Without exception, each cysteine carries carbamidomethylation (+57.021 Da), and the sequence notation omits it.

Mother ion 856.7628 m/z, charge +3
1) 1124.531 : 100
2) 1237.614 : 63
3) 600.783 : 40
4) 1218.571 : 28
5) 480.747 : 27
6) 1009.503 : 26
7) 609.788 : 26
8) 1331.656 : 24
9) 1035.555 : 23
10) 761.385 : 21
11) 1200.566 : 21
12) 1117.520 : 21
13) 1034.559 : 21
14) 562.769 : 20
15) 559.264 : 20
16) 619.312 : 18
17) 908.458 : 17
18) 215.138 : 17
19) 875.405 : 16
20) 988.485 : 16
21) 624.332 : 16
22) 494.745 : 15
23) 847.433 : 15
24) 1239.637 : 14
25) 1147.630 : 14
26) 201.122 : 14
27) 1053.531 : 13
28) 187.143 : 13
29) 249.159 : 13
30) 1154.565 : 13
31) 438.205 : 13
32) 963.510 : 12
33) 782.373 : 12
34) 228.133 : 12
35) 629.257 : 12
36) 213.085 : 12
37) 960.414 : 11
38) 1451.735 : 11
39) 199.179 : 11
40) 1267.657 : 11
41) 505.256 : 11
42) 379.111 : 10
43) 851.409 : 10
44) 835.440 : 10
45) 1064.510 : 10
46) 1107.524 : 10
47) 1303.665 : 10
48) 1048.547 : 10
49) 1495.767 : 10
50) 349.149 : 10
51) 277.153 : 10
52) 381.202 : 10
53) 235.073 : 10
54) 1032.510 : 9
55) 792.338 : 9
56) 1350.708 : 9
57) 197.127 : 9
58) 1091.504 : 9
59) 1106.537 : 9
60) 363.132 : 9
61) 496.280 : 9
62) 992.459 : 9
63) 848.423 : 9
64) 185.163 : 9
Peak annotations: 187.143 (internal TI-CO); 197.127 (internal TI-H2O); 215.138 (internal TI); 228.133 (internal NI); 235.073 (b2+); 363.132 (b3+); 381.202 (y6++); 438.205 (b7++); 494.745 (b8++); 496.280 (y4+); 505.256 (y8++); 559.264 (b9++); 562.769 (y9++); 600.783 (b10-H2O++); 609.788 (b10++); 619.312 (y10++); 624.332 (y5+); 761.385 (y6+); 782.373 (y13-NH3++); 847.433 (y14++); 875.405 (b7+); 908.458 (y7+); 988.485 (b8+); 1009.503 (y8+); 1053.531 (b9-CH4SO+); 1106.537 (y9-H2O+); 1117.520 (b9+); 1124.531 (y9+); 1200.566 (b10-H2O+); 1218.571 (b10+); 1237.614 (y10+); 1267.657 (b11-CH4SO+); 1303.665 (a11+); 1331.656 (b11+); 1350.708 (y11+); 1451.735 (y12+); 1495.767 (b13-CH4SO+)
Peptide matches:
- M(ox)SQLERNIETIIN(deam)TFHQYSVK | 0.99
Elemental formula: C112H178N30O37S
Calculated monoisotopic mass: 2567.2690 Da
Precursor error: -0.9 ppm
Matched intensity: 69%
Bonds covered: 13 of 20
Neutral mass: 2567.267 Da
Residues the ladder does not order: M1-S2, L4-N7, Y18-K21

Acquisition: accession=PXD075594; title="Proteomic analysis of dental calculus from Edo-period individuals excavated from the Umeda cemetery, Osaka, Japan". The sample: organism: Homo sapiens; material: dental calculus (archaeological). Digestion: trypsin. Run on Q Exactive Plus, fragmented with HCD.